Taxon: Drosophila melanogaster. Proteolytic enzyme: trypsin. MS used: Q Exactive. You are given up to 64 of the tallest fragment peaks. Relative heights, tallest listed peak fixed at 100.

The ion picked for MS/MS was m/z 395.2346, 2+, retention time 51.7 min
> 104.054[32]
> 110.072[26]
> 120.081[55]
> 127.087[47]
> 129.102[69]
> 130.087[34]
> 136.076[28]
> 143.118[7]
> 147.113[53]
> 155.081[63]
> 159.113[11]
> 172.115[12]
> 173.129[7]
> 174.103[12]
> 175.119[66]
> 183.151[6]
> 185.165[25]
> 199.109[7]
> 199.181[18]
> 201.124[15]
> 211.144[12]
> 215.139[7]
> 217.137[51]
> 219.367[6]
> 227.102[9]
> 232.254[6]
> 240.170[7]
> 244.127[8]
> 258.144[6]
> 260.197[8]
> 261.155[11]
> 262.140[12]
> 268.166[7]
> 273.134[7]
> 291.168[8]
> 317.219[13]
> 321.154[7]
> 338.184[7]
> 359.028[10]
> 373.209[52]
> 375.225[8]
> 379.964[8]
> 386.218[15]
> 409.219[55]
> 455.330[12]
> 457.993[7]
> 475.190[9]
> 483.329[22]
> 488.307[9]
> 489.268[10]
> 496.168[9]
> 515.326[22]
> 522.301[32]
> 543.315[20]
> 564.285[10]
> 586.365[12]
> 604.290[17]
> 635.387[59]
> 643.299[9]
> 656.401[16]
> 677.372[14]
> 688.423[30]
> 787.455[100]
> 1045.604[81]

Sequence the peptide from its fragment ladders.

Precursor neutral mass is 788.455 Da (m/z 395.2346, charge state 2+).

y series read C-terminus first; origin at water plus a proton (19.018):
y1 175.119: +156.101 = R
y2 338.184: +163.065 = Y
y3 409.219: +71.035 = A
y4 522.301: +113.082 = L/I
y5 635.387: +113.086 = L/I
From the last y ion to the whole peptide (MH+): 154.07 = possibly G + P

b ladder from the N-terminus, baseline proton = 1.007:
b2 155.081: +154.074 = possibly G + P
b3 268.166: +113.085 = L/I

These steps get as far as <154.074>LLAYR, leaving the gaps open. Leu and Ile weigh the same, so both are written L.

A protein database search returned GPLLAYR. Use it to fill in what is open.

Gap 154.074 -> GP (154.074)
Calculated mass 788.454 Da; observed 788.455 Da.

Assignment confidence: secure
Assignments: 127.087: a(2) | 136.076: immonium Y | 155.081: b(2) | 175.119: y(1) | 240.170: a(3) | 268.166: b(3) | 321.154: y(2)-NH3 | 338.184: y(2) | 409.219: y(3) | 522.301: y(4) | 635.387: y(5)